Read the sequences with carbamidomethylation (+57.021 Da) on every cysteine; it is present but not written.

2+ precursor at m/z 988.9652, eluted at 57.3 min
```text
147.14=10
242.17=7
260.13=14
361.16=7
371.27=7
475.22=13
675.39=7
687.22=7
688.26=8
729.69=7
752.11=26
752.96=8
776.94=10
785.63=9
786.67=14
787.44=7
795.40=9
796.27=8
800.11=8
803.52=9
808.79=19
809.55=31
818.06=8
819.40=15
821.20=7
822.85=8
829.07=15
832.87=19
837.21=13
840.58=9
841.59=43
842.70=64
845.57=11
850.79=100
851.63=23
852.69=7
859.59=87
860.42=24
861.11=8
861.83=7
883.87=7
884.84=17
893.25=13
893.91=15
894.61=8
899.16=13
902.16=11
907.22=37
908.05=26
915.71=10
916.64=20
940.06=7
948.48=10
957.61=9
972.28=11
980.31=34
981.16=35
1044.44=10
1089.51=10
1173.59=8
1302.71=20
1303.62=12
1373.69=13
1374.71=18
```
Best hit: LQEEM(ox)LQREEAENTLQ
Match probability: 99%
Also possible: nothing close
Mods: oxidation on M5 | Formula: C80H133N23O33S | Backbone bonds with an ion: 10 of 15 | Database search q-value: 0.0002 | From protein: Vimentin (VIM, P08670) | Protein positions: 189-204 | Precursor neutral mass: 1975.916 Da | Peptide ends: one end was not made by the enzyme
Interpreted peaks: b14++ or y14-H2O++ (859.59); prec-H2O++ (980.31); b12++ (752.11); b10 (1302.71); y2 (260.13); b11 (1373.69); y4 (475.22); b10 isotope (1303.62); b8 (1044.44); y9 (1089.51); y1 (147.14); b9 (1173.59); y3 (361.16); y6 (675.39); b3 (371.27)

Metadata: Sample source (organism): Homo sapiens. Sample details: strain: HEK293 Flp-In T-REx; material: centrosome-nucleus complexes; extract: streptavidin pull-down (BioID). The digest was prepared with trypsin. Acquisition details: instrument Orbitrap Fusion, fragmentation CID. Low-resolution MS/MS; allow 0.5 m/z on fragment masses.